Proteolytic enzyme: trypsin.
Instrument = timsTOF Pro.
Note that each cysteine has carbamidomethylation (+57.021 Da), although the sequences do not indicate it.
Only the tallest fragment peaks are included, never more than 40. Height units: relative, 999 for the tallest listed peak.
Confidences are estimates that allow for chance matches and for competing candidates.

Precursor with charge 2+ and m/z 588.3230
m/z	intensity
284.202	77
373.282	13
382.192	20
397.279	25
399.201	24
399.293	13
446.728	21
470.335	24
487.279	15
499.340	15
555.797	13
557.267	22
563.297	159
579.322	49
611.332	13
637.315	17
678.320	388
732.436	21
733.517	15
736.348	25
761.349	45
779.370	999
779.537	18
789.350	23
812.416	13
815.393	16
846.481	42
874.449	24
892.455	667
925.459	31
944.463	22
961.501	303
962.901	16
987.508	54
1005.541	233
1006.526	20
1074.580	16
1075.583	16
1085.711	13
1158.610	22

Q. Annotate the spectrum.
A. 284.202: b3; 397.279: b4; 446.728: y7^2; 563.297: y4; 579.322: prec-H2O^2; 678.320: y5; 761.349: y6-H2O; 779.370: y6; 874.449: y7-H2O; 892.455: y7; 987.508: y8-H2O; 1005.541: y8

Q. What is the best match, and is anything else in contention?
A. GLLLTDTTWR
Match probability: 0.99